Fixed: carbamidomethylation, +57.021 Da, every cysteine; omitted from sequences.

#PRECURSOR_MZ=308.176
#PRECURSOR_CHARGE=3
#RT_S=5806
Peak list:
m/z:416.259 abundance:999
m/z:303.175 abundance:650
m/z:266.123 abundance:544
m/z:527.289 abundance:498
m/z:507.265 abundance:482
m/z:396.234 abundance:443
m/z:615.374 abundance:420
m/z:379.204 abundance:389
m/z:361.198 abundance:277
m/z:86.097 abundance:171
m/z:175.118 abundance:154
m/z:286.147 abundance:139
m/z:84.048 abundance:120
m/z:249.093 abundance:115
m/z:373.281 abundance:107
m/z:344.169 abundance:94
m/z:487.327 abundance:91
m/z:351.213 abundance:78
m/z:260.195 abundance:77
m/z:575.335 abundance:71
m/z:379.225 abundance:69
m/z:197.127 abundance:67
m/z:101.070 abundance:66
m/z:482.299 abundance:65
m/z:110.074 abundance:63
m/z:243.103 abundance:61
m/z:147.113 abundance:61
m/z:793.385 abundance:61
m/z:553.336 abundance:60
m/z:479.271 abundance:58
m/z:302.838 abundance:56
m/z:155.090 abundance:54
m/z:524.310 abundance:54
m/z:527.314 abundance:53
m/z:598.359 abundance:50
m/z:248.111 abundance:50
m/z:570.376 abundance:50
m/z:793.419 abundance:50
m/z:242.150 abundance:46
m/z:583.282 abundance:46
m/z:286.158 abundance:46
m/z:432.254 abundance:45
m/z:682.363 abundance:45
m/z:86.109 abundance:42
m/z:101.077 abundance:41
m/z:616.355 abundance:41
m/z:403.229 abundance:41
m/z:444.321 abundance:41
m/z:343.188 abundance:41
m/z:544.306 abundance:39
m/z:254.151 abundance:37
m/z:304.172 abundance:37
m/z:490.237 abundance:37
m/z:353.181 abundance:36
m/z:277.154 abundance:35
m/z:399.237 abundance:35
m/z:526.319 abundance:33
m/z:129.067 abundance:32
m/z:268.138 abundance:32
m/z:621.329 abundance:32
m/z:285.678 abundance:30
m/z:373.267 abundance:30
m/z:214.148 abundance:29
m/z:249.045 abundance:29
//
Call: HQLQLQR
ID confidence: 0.98
PTMs: none; Molecular formula: C39H67N15O11; Calculated monoisotopic mass: 921.5144 Da; Explained intensity: 59%; Neutral mass: 921.506 Da
Peaks accounted for: 416.259 is y3, 303.175 is y2, 266.123 is b2, 527.289 is y4-NH3, 507.265 is b4, 379.204 is b3, 361.198 is b3-H2O, 86.097 is immonium L/I, 175.118 is y1, 286.147 is y2-NH3, 351.213 is a3, 101.070 is immonium Q, 479.271 is a4, 248.111 is b2-H2O, 242.150 is internal QL, 490.237 is b4-NH3, 399.237 is y3-NH3

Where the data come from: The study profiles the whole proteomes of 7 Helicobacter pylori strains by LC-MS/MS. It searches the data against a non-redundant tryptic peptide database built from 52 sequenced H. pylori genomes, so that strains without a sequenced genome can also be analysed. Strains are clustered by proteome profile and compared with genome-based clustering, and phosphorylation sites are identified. Sample conditions: organism: Helicobacter pylori. The protease used was trypsin.